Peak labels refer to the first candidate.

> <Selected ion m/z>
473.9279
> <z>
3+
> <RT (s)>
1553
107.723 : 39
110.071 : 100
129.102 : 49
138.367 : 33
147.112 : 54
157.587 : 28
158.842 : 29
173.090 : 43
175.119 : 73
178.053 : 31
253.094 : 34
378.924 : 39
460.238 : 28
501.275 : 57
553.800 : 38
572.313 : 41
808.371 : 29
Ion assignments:
y1 175.119
y4 501.275
y5 572.313
y10(2+) 553.800
y8-NH3(2+) 460.238
a2 173.090
Imm-H 110.071
Putative peptide: EALAVINHAPTQR
Match confidence: fairly high, 90%
Lower-ranked matches: none close
PTMs: none
Monoisotopic mass: 1418.7630 Da
Share of listed intensity explained: 51%
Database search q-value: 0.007
Stretches of unproven order: E1-L3, A4-H8, P10-Q12

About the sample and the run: The sample comes from Aspergillus brasiliensis CBS 101740. Shotgun proteomics compared Aspergillus brasiliensis conidia exposed to a high-fluence pulsed-light treatment (xenon lamp) with untreated conidia, to assess molecular alterations such as oxidative damage. Four biological replicates per condition, label-free. Sample conditions: strain: CBS 101740; material: conidia; treatment: pulsed light; dose: 1.24 J/cm2. Protein digestion was performed with trypsin. These spectra were measured on Q Exactive HF.